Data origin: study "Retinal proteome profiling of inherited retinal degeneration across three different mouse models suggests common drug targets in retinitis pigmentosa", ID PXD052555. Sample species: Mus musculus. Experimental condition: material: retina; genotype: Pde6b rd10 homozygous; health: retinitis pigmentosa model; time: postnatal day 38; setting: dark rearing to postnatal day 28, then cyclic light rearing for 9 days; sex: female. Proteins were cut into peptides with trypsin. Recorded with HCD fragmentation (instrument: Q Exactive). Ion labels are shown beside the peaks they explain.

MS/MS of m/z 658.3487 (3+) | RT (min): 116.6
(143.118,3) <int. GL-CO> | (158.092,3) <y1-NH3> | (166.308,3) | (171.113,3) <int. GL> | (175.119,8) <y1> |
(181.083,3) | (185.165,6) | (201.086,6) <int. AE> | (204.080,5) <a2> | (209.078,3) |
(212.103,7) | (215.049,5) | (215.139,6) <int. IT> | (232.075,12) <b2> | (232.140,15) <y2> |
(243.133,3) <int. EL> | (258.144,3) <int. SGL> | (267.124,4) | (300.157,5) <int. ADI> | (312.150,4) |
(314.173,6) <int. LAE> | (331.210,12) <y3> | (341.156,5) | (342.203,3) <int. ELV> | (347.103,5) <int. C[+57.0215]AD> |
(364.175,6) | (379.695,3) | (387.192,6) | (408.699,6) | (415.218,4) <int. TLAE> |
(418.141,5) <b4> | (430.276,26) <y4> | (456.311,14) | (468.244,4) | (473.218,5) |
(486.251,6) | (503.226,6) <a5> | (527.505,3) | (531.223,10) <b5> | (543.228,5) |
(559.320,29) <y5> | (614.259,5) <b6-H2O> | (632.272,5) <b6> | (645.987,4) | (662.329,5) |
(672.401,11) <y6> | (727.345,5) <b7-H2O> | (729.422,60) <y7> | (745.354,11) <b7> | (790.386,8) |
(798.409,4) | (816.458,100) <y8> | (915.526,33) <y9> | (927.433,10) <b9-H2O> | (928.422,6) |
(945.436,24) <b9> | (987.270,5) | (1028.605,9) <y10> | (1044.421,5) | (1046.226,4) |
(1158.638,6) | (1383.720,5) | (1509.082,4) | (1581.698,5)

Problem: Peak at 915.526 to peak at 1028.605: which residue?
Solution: For a gap of 113.079, the match is leucine or isoleucine (L/I), with residue mass 113.084.

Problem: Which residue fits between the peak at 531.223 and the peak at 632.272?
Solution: The residue matching the gap of 101.049 is threonine (T), residue mass 101.048.

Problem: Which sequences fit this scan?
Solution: AC[+57.0215]ADITLAELVSGLEVVGR, confident, 99%